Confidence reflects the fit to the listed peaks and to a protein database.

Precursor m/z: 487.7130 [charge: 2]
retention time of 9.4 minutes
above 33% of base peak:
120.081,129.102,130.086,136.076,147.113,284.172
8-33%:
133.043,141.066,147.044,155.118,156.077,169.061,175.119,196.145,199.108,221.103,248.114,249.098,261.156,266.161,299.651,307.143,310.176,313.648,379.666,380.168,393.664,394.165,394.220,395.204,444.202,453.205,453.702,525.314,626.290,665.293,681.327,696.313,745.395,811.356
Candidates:
* YGYFHC[Carbamidomethyl]K (prob. 95%)
Mods: carbamidomethylation on C6
Chemical formula: C46H59N11O11S
Precursor error: -0.2 ppm
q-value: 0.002
Protein's organism: Homo sapiens
Measured neutral mass: 973.411 Da
Marked peaks:
120.081 imm(F)
129.102 y(1)-H2O
130.086 y(1)-NH3
133.043 imm(C(cam))
136.076 imm(Y)
147.113 y(1)
307.143 y(2)
444.202 y(3)
811.356 y(6)

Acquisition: The sample material stems from Homo sapiens. Sample conditions: material: oocyte (single cell); time: germinal vesicle stage; treatment: none (immature). Digested with trypsin. Tandem mass spectra were obtained on Q Exactive HF by means of HCD fragmentation.